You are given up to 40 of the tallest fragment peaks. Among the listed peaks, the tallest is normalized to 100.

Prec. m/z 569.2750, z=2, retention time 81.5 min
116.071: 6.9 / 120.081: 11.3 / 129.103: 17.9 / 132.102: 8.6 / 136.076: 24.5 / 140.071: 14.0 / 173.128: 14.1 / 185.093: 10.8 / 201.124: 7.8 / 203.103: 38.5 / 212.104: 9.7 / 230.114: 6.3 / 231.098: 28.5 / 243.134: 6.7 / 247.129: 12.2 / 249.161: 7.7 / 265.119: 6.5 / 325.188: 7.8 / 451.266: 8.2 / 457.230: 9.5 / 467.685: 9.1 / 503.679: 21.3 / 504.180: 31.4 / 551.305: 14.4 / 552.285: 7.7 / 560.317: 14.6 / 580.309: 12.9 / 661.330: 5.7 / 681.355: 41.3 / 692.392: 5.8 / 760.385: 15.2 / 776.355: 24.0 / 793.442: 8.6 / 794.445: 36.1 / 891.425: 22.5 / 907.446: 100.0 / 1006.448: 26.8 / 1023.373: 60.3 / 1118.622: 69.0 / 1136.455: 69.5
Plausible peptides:
* TEFDRELDL (99%)
PTMs: none
Calculated mass: 1136.5350 Da
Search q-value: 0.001
Protein match: Hexokinase HKDC1 (HKDC1, Q2TB90)
Species: Homo sapiens
Order not shown by the fragments: T1-E2, D4-L7
Peaks accounted for: y7 907.446 | a2 203.103 | b2 231.098 | b8 1006.448 | b7 891.425 | y6 760.385 | y2 247.129 | imm F 120.081 | y1 132.102
Likely also present: QTILTEIYR, charge 2, m/z 568.82; its peaks: b2 230.114 | y3 451.266 | y4 580.309 | y5 681.355 | y6 794.445

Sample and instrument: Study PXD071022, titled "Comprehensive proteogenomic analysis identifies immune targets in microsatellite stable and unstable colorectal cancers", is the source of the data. The sample material stems from Homo sapiens. Recorded for this sample: material: primary tumor tissue (colon); clinical group: colorectal adenocarcinoma; extract: HLA class I peptides (W6/32 immunoprecipitation). No protease step here; the peptides were measured undigested. Spectra were acquired on Orbitrap Ascend.